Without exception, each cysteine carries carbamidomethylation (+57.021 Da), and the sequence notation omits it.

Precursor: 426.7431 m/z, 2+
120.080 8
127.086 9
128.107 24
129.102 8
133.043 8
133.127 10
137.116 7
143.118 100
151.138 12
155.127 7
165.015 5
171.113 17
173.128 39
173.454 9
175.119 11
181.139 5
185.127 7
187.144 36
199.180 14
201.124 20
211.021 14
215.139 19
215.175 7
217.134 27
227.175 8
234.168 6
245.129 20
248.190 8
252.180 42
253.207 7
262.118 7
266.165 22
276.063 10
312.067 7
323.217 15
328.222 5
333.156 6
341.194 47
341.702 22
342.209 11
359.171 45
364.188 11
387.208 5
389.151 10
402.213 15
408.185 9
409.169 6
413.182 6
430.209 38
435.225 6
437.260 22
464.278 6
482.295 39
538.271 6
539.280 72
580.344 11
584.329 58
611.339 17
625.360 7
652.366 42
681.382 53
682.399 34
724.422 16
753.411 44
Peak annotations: {"151.14": "y1", "266.17": "y2", "539.28": "y4", "652.37": "y5", "753.41": "y6", "201.12": "b2", "133.13": "y1-H2O", "408.19": "y3-H2O", "409.17": "y3-NH3", "173.13": "a2", "328.22": "int TIL", "387.21": "int ILC", "389.15": "int LCD", "133.04": "imm. C(cam)"}
Leading candidate: VTILCDK[+4.0251] [99%]
Modifications: a SILAC label on K7
Formula: C36H61[2H]4N9O12S
Theoretical neutral mass: 851.4724 Da
Explained intensity: 24%
Bond coverage: 5 of 6
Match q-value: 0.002

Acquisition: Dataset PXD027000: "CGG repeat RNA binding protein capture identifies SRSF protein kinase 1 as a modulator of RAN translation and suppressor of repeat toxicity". In terms of species, the sample is from Homo sapiens. Sample conditions: strain: HEK293T; material: cells; extract: FLAG pull-down of PP7-tagged RNA. The proteins underwent trypsin digestion. Instrument: Orbitrap Fusion (fragmentation by HCD).